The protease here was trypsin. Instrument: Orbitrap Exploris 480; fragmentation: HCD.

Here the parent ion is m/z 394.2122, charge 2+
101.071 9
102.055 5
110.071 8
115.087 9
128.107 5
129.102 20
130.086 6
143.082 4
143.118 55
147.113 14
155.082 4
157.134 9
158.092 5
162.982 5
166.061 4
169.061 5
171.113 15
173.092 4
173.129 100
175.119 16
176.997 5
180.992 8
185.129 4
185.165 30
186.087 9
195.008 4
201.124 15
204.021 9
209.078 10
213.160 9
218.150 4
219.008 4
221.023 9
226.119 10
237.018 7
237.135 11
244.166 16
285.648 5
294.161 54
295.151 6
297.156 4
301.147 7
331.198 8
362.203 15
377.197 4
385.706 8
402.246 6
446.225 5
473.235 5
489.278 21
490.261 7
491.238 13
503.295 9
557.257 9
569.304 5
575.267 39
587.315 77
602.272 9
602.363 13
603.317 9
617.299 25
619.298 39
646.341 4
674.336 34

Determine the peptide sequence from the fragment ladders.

At charge 2+, a precursor m/z of 394.2122 gives a neutral mass of 786.410 Da.

Beginning at water plus a proton (19.018), read the y ions from the C-terminus:
y1 147.113: +128.095 = K
y2 244.166: +97.053 = P
y3 331.198: +87.032 = S
y4 446.225: +115.027 = D
y5 575.267: +129.042 = E
y6 674.336: +99.069 = V
Delta (MH+ - last y): 113.08 = L/I

The match is IVEDSPK (calculated mass 786.412 Da). The mass differences alone cannot distinguish L from I.

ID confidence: 99%
Peak assignments: {"y5": 575.267, "y6": 674.336, "a2": 185.165, "y1-H2O": 129.102, "y2": 244.166, "y1": 147.113, "y5-H2O": 557.257, "b2": 213.160, "y3": 331.198, "y1-NH3": 130.086, "y4": 446.225, "Imm-E": 102.055}